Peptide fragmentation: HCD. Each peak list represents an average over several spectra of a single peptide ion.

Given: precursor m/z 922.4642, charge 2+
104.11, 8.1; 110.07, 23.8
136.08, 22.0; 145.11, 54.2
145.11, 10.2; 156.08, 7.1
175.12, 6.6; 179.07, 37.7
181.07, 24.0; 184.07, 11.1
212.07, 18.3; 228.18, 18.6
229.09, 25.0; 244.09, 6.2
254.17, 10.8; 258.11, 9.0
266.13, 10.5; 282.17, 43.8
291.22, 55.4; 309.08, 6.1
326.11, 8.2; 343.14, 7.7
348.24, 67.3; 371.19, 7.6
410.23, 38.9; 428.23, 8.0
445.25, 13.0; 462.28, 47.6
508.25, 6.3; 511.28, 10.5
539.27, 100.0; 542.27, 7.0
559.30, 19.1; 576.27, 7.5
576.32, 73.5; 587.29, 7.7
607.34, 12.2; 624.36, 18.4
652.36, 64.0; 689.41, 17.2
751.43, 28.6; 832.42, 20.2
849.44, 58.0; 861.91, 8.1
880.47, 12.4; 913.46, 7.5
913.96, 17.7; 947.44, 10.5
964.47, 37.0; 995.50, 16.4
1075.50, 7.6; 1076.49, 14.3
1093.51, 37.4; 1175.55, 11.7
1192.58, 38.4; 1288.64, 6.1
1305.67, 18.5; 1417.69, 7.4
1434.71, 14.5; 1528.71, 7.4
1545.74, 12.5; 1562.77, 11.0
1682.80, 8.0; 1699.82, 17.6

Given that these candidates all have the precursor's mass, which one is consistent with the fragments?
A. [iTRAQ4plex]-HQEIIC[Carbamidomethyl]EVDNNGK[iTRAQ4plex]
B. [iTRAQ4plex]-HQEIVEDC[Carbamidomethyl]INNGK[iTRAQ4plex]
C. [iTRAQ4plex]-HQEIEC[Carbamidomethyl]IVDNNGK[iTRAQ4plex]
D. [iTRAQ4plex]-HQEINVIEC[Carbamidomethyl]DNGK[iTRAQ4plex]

B, peptide [iTRAQ4plex]-HQEIVEDC[Carbamidomethyl]INNGK[iTRAQ4plex]. The counts of b and y ions that match are 12 for A, 19 for B, 12 for C and 11 for D.

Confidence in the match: almost certain, 99%
Interpreted peaks: 291.22 = y1, 348.24 = y2, 462.28 = y3, 576.32 = y4, 689.41 = y5, 849.44 = y6, 964.47 = y7, 1093.51 = y8, 1192.58 = y9, 1305.67 = y10, 1434.71 = y11, 1562.77 = y12, 282.17 = b1, 410.23 = b2, 539.27 = b3, 652.36 = b4, 751.43 = b5, 880.47 = b6, 995.50 = b7, 445.25 = y3-NH3, 559.30 = y4-NH3, 832.42 = y6-NH3, 947.44 = y7-NH3, 1075.50 = y8-H2O, 1076.49 = y8-NH3, 1175.55 = y9-NH3, 1288.64 = y10-NH3, 1417.69 = y11-NH3, 1545.74 = y12-NH3, 254.17 = a1, 511.28 = a3, 624.36 = a4, 913.46 = p-H2O^2+, 913.96 = p-NH3^2+, 229.09 = internal NN, 258.11 = internal QE, 371.19 = internal QEI, 110.07 = H immonium, 145.11 = tag ion